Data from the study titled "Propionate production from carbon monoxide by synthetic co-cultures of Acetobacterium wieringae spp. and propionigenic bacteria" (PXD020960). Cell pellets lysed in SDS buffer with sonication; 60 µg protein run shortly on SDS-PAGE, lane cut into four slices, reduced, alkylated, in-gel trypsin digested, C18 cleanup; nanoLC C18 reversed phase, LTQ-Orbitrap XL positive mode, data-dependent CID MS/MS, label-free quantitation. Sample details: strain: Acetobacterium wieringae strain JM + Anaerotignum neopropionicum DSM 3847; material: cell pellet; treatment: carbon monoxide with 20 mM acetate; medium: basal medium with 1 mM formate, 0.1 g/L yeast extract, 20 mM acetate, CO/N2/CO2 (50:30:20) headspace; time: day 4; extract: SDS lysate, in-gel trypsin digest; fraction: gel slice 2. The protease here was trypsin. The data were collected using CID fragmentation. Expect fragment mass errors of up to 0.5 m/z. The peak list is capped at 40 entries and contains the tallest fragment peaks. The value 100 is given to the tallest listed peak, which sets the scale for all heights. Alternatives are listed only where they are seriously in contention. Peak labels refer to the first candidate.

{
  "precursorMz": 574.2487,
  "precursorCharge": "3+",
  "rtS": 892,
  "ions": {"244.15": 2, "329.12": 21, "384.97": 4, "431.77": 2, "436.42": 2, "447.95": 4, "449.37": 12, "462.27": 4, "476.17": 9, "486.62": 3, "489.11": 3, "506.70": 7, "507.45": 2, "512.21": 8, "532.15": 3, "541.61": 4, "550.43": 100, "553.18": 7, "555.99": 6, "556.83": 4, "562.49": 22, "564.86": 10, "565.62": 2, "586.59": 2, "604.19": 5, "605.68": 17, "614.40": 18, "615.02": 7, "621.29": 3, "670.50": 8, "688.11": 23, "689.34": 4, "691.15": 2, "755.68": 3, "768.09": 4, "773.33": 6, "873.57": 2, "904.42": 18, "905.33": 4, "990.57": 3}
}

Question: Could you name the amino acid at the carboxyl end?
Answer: That is arginine (R).

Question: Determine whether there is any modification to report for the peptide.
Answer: Affirmative: carbamidomethylation on C3.

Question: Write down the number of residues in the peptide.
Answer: 16 residues in total.

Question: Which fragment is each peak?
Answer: [(462.27, "y4"), (449.37, "y9²⁺"), (550.43, "y11²⁺"), (688.11, "y13²⁺"), (768.09, "y14²⁺"), (512.21, "y14³⁺"), (329.12, "b3-H2O"), (476.17, "b4-H2O"), (604.19, "b5-H2O"), (691.15, "b6-H2O"), (564.86, "b11-H2O²⁺"), (605.68, "y12-H2O²⁺ or y12-NH3²⁺"), (614.40, "y12²⁺ or y6-H2O")]

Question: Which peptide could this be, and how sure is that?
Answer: EGC[Carbamidomethyl]FQSDAHGGIESAR (99%)

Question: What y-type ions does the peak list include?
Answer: y4, y9, y11, y13 and y14.